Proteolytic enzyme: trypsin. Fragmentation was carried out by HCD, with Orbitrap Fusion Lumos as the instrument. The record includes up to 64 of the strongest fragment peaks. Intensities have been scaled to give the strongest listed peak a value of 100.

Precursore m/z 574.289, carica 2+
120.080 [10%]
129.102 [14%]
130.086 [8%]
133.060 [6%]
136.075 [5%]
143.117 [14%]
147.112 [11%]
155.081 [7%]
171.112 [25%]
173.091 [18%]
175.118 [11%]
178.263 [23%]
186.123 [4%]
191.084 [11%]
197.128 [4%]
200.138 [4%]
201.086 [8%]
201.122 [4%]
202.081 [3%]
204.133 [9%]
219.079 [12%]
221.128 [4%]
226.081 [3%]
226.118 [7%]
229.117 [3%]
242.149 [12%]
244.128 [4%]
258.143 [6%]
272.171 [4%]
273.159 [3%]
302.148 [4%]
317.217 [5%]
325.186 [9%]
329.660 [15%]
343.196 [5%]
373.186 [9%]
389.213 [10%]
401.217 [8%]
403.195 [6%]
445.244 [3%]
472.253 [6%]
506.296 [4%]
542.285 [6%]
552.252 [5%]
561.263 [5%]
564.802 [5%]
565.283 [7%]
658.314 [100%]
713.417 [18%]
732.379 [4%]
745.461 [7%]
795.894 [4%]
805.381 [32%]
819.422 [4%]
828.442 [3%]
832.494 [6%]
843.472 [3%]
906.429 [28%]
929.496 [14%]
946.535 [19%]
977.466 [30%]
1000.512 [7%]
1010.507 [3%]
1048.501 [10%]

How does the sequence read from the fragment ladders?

The precursor at m/z 574.289 with charge 2+ has a neutral mass of 1146.563 Da.

y series | from C-terminus | start H2O + H+ (19.018):
y1 175.118: +156.100 = R
y3 389.213: +214.095 = a gap, perhaps D + V
y5 561.263: +172.050 = a gap, perhaps D + G
y6 658.314: +97.051 = P
y7 805.381: +147.067 = F
y8 906.429: +101.048 = T
y9 977.466: +71.037 = A
y10 1048.501: +71.035 = A
Last y ion to whole peptide (MH+): 99.07 = V

b series (read from the N-terminus; start 1.007, a proton):
b2 171.112: +170.105 = a gap, perhaps A + V, or G + L/I
b3 242.149: +71.037 = A
b4 343.196: +101.047 = T

These steps get as far as VAATFP{172.050}{214.095}R, leaving the gaps open.

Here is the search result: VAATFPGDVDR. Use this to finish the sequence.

GD weighs 172.048, for the gap of 172.050.
VD weighs 214.095, for the gap of 214.095.
The peptide's calculated mass is 1146.567 Da.

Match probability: 0.99
Assignments:
658.314	y6
805.381	y7
977.466	y9
906.429	y8
171.112	b2
173.091	int(AT)
329.660	y6++
143.117	a2
242.149	b3
175.118	y1
1048.501	y10
120.080	immonium F
389.213	y3
325.186	b4-H2O
155.081	int(PG)
226.118	int(AAT-H2O)
565.283	parent-H2O++
472.253	b5-H2O
403.195	y7++
343.196	b4
561.263	y5
302.148	int(FPG)
244.128	int(AAT)